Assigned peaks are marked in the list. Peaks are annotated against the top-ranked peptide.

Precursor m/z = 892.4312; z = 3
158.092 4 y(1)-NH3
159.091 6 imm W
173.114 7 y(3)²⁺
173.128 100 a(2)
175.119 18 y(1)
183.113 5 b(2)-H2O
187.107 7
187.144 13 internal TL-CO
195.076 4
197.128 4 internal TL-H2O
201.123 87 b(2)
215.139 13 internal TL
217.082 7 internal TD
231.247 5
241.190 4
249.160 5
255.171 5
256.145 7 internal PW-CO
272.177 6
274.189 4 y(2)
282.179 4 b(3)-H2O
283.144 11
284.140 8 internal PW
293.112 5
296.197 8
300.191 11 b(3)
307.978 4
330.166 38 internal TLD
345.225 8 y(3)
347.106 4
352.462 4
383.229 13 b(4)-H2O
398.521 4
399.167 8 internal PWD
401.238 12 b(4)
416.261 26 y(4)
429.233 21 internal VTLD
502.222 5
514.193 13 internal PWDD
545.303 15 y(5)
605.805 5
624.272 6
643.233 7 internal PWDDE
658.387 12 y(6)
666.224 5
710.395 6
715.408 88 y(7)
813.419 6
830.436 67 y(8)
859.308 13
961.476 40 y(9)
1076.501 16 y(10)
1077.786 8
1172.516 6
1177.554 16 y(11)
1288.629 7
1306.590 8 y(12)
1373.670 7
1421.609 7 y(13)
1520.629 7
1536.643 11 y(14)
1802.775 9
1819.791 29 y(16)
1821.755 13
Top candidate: SIVTLDVKPWDDETDMDGLEAAVR - 99%
Mods: none; Chemical formula: C115H183N29O42S; Calculated mass: 2674.2796 Da; Precursor error: -2.9 ppm; Cleavages seen: 18 of 23; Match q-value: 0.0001; Protein: Elongation factor 1-beta (MMYC01_202552, A0A175W804); Residues: 145-168; Observed mass: 2674.272 Da; Order not fixed by the main ion series: S1-I2, L5-K8, P9-W10

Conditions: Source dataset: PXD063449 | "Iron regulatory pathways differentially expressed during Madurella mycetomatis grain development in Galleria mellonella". Sample: Madurella mycetomatis. Experimental condition: strain: MM55; material: mycelia; treatment: iron limitation; time: 7 days; medium: iron-deplete yeast nitrogen base with glucose and glutamine, pH 6.5; extract: SDS lysate, FASP tryptic digest. Digestion was done with trypsin. The fragmentation method was HCD, and the measurements were made on Q Exactive.